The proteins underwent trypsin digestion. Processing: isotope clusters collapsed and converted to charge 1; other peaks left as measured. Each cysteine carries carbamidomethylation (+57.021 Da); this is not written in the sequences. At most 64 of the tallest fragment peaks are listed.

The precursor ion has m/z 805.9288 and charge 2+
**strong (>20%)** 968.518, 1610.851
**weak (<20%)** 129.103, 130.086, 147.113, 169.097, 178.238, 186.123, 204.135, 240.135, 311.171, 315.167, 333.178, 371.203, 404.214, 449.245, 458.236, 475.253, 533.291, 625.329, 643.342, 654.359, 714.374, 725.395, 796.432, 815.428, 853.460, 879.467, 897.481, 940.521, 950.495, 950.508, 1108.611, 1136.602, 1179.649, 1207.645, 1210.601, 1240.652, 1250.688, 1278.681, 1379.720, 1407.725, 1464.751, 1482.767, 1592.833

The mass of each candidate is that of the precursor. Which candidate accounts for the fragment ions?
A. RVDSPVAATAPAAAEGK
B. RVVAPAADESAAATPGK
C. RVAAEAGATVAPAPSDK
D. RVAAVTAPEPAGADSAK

A (RVDSPVAATAPAAAEGK). b and y ions that find a matching peak: 23 for A, 4 for B, 2 for C and 2 for D.

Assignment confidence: very strong, 99%
Peak annotations: 147.113 [y1]; 204.135 [y2]; 333.178 [y3]; 404.214 [y4]; 475.253 [y5]; 643.342 [y7]; 714.374 [y8]; 815.428 [y9]; 1240.652 [y14]; 371.203 [b3]; 458.236 [b4]; 654.359 [b6]; 725.395 [b7]; 796.432 [b8]; 897.481 [b9]; 449.245 [b9^2]; 968.518 [b10]; 533.291 [b11^2]; 1136.602 [b12]; 1207.645 [b13]; 1278.681 [b14]; 1407.725 [b15]; 1464.751 [b16]; 129.103 [y1-18]; 130.086 [y1-17]; 186.123 [y2-18]; 315.167 [y3-18]; 625.329 [y7-18]; 879.467 [b9-18]; 950.508 [b10-18]; 940.521 [a10]; 1108.611 [a12]; 1179.649 [a13]; 1250.688 [a14]; 1610.851 [prec]; 169.097 [internal AP]; 240.135 [internal APA]; 311.171 [internal APAA]